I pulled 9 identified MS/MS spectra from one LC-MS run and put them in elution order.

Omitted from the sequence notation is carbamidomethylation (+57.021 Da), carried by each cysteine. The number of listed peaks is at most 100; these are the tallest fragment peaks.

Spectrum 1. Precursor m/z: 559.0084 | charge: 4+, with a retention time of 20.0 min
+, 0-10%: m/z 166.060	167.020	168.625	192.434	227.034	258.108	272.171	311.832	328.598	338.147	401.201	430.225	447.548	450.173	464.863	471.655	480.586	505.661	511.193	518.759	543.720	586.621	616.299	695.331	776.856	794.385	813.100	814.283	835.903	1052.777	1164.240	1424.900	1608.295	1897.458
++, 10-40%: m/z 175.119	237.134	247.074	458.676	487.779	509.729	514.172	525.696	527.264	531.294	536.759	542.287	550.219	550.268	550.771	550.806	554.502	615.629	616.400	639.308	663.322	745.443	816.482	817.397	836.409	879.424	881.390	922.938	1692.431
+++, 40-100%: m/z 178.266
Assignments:
y8: 794.39
y17 2+: 835.90
y18 2+: 879.42
y18 3+: 586.62
y19 2+: 922.94
y19 3+: 615.63
y20 3+: 639.31
b2: 247.07
p-H2O 4+: 554.50
y17 2+ isotope: 836.41
Plausible peptides:
#1 MDAASSGEGRPVSGHTDTTASAK - 90%
Mass error: -1.4 ppm

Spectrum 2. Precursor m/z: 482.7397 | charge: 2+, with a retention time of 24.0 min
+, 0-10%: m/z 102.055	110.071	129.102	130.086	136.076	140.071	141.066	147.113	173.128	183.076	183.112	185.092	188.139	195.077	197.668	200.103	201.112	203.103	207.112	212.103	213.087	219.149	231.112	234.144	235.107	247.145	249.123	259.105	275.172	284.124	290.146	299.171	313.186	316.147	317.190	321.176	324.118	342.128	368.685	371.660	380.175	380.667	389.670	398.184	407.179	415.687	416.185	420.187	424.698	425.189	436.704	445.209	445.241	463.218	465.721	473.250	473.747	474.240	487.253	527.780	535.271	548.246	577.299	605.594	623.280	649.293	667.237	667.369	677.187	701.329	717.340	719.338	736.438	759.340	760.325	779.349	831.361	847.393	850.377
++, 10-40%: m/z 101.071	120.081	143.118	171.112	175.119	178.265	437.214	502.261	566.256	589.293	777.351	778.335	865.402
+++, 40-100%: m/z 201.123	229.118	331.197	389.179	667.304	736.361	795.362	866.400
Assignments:
y1: 147.11
y2: 234.14
y3: 331.20
y4: 445.24
y5: 502.26
y6: 589.29
y7: 736.36
y7 2+: 368.69
y8: 865.40
b2: 229.12
b4: 463.22
y1-H2O: 129.10
y1-NH3: 130.09
y3-H2O: 313.19
y7-NH3: 719.34
y8-H2O: 847.39
b4-H2O: 445.21
a2: 201.12
int(SGN): 259.11
imm(E): 102.06
imm(F): 120.08
Plausible peptides:
#1 VEFSGNPSK - 99%
Mass error: -1.4 ppm
Looks chimeric with: VAQTEFDR (2+), giving b2 171.11, y1 175.12, y2 290.15, b3 299.17, y3 437.21, y4 566.26, y5 667.30, y6 795.36, y7 866.40

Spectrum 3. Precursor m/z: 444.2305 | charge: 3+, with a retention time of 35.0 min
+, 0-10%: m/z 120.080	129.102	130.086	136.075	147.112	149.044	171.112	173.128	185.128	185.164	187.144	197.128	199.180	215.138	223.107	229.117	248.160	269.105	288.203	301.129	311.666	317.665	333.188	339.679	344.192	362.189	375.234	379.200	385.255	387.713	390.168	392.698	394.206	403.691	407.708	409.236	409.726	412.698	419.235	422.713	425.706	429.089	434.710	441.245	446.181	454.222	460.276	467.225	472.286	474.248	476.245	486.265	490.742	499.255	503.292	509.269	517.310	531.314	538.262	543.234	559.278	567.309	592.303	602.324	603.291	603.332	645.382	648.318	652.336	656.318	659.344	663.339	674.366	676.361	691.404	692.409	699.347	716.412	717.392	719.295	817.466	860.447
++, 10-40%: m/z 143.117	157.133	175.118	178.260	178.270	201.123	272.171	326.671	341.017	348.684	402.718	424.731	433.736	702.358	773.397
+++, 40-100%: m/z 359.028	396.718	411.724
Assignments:
y1: 175.12
y2: 288.20
y3: 375.23
y4: 503.29
y7: 860.45
y8 2+: 499.26
b2: 171.11
b6: 699.35
y4-NH3: 486.27
y8-NH3 2+: 490.74
a2: 143.12
imm(Y): 136.08
Plausible peptides:
#1 AVYHDLEQSIR - 90%
Mass error: +1.5 ppm
Looks chimeric with: RCEPIAMTVPR (3+), giving y2 272.17, b3 446.18, y4 472.29, b4 543.23, b5 656.32, y6 674.37

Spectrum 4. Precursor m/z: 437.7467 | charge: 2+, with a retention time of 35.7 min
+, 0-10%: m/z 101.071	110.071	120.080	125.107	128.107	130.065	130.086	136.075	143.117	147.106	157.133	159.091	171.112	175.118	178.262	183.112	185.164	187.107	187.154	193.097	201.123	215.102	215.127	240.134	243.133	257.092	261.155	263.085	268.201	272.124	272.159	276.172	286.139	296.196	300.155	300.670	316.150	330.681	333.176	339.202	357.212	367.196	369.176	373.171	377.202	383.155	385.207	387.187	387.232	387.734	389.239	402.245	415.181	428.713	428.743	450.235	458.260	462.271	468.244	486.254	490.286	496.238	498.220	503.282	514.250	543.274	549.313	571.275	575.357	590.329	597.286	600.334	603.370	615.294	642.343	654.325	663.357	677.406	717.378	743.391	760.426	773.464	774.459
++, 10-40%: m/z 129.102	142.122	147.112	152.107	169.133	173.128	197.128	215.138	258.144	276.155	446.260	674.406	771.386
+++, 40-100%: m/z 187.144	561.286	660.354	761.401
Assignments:
y1: 147.11
y2: 276.16
y3: 389.24
y4: 446.26
y5: 561.29
y6: 660.35
y6 2+: 330.68
y7: 761.40
b2: 215.14
b5: 486.25
y1-H2O: 129.10
y1-NH3: 130.09
y2-H2O: 258.14
y5-H2O: 543.27
y6-H2O: 642.34
y7-H2O: 743.39
b2-H2O: 197.13
b3-H2O: 296.20
b5-H2O: 468.24
a2: 187.14
a5: 458.26
p-H2O 2+: 428.74
int(GL-CO): 143.12
int(GL): 171.11
int(VD-CO): 187.11
int(VD): 215.10
int(LE): 243.13
int(VDG): 272.12
int(DGL): 286.14
int(GLE): 300.16
int(TVD): 316.15
int(TVDG): 373.17
int(VDGL): 385.21
int(DGLE): 415.18
Plausible peptides:
#1 LTVDGLEK - 99%
Mass error: -2.2 ppm
Looks chimeric with: TVALLTEK (2+), giving b2 201.12, b3 272.16, y3 377.20, y4 490.29, y5 603.37, y6 674.41

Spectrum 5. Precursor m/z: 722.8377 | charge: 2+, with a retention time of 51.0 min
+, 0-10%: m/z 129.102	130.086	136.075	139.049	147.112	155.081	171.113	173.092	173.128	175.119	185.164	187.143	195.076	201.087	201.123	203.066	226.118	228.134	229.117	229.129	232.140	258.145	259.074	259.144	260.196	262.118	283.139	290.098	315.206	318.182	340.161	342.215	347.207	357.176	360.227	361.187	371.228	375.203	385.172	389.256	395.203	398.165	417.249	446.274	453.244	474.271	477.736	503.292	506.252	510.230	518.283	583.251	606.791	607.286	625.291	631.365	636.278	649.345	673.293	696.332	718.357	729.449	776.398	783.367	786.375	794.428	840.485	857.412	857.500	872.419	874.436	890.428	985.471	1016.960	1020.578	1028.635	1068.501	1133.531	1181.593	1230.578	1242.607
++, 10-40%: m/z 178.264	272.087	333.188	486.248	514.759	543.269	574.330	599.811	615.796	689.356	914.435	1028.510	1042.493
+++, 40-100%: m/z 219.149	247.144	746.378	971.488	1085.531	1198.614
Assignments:
y1: 175.12
y2: 232.14
y3: 395.20
y4: 510.23
y5: 673.29
y6: 786.38
y7: 857.41
y8: 914.44
y9: 985.47
y10: 1042.49
y12: 1242.61
b2: 203.07
b3: 290.10
b3-H2O: 272.09
b4-H2O: 385.17
imm(Y): 136.08
Plausible peptides:
#1 SDSIGAGALYDYGR - 99%
Mass error: -1.5 ppm

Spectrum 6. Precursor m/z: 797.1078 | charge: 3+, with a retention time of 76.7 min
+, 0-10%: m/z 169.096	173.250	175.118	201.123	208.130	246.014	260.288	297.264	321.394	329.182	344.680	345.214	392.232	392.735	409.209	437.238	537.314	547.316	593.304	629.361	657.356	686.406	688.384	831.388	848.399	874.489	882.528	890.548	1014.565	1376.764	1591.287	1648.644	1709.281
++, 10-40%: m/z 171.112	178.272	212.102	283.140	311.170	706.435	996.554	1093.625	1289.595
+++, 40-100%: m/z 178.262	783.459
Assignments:
y6: 686.41
y7: 783.46
y7 2+: 392.23
y8: 882.53
y10: 1093.63
y10 2+: 547.32
y13 2+: 688.38
b2: 171.11
b4: 329.18
b7: 657.36
b10: 1014.57
b4-H2O: 311.17
a7: 629.36
int(PA): 169.10
int(SL): 201.12
int(NP): 212.10
int(PAN): 283.14
int(PPLE): 437.24
int(PANPNV): 593.30
Plausible peptides:
#1 AVASLNTPFIPANPNVPPLESIK - 90%
Mass error: -1.6 ppm

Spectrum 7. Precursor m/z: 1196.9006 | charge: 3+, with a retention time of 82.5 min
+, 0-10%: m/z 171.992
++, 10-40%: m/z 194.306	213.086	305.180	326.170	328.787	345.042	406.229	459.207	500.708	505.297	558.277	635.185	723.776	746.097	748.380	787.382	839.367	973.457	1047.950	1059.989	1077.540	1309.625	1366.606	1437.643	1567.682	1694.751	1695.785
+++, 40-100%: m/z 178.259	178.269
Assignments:
y3: 305.18
y4: 406.23
y5: 505.30
y7: 748.38
y10: 1077.54
y12: 1366.61
y13: 1437.64
y15: 1694.75
y19 2+: 1059.99
b4: 459.21
b5: 558.28
b9: 973.46
y15-NH3 2+: 839.37
int(PD): 213.09
int(PDL): 326.17
Plausible peptides:
#1 VTEEVVANMPEGLTPDLVQEACESELNEVTGTK - 90%
Mass error: -1.6 ppm

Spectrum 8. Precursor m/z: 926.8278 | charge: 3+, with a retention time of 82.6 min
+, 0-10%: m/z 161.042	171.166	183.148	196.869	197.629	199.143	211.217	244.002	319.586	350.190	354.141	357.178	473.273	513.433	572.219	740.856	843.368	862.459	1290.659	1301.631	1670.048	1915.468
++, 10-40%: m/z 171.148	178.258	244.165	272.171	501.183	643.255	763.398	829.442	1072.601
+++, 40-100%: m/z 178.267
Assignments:
y2: 244.17
y6: 763.40
y7: 862.46
y9: 1072.60
y22 2+: 1290.66
b2: 199.14
b13 2+: 740.86
a2: 171.15
int(NEL): 357.18
int(PLVY): 473.27
Plausible peptides:
#1 VVSLDENFHPVNELIPLVYIQDPK - 90%
Mass error: -0.9 ppm

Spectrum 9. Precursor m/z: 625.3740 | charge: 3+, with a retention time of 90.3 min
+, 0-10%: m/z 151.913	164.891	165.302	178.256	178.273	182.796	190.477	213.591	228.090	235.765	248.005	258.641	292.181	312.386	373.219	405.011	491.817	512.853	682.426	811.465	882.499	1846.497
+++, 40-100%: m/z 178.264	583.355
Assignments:
y3: 373.22
y5: 583.36
y5 2+: 292.18
y6: 682.43
y7: 811.47
y8: 882.50
Plausible peptides:
#1 LSPAVLLQGLAEVPIPTR - 90%
Mass error: -1.9 ppm

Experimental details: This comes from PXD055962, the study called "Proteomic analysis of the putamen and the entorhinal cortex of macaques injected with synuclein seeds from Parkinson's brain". Conditions of this sample: organism: Papio (baboon). The enzyme used for digestion was trypsin. The peptide ions were fragmented by HCD; the mass spectrometer was Orbitrap Fusion Lumos.